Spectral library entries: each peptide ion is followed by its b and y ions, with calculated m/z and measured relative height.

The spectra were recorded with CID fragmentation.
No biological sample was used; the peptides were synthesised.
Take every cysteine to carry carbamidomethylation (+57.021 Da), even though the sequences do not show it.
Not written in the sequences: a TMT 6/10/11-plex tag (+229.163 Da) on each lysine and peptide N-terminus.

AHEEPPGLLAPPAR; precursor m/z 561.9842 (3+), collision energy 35
220.634 2 y4++
284.158 2 b3++
348.679 6 b4++
397.206 14 b5++
397.748 6 y8++
438.266 4 b2
440.262 37 y4
445.732 5 b6++
474.243 12 b7++
494.801 100 y10++
511.299 26 y5
530.785 28 b8++
567.309 2 b3
587.327 41 b9++
622.845 42 b10++
624.383 25 y6
696.351 72 b4
737.467 2 y7
793.404 2 b5
794.488 3 y8
891.541 6 y9
988.594 2 y10
1060.562 1 b8

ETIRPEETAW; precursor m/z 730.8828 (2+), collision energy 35
276.134 6 y2
359.213 23 b1
377.182 4 y3
413.753 5 b5++
460.260 12 b2
478.274 47 b6++
501.256 1 y8++
542.795 49 b7++
551.780 8 y9++
573.345 20 b3
593.319 44 b8++
628.838 100 b9++
635.267 2 y5
888.421 10 y7
955.541 3 b6
1001.505 13 y8
1084.584 9 b7
1102.553 33 y9
1185.631 5 b8
1256.668 15 b9

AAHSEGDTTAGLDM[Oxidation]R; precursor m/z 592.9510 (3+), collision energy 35
175.119 3 y1
255.155 10 b3++
275.636 4 y4++
298.671 10 b4++
301.207 5 b1
304.147 3 y5++
322.154 51 y2
339.666 5 y6++
363.193 29 b5++
372.244 13 b2
390.189 3 y7++
391.703 12 b6++
437.181 17 y3
440.713 21 y8++
449.217 83 b7++
498.227 1 y9++
499.741 54 b8++
509.303 35 b3
550.265 46 y4
585.783 14 b10++
596.335 4 b4
607.287 71 y5
614.294 46 b11++
634.775 8 y12++
670.836 21 b12++
678.324 63 y6
703.304 1 y13++
725.378 5 b5
728.349 100 b13++
738.823 3 y14++
779.372 42 y7
782.399 3 b6
801.867 6 b14++
880.419 27 y8
897.426 5 b7
995.446 6 y9
998.474 4 b8
1052.468 15 y10
1181.510 3 y11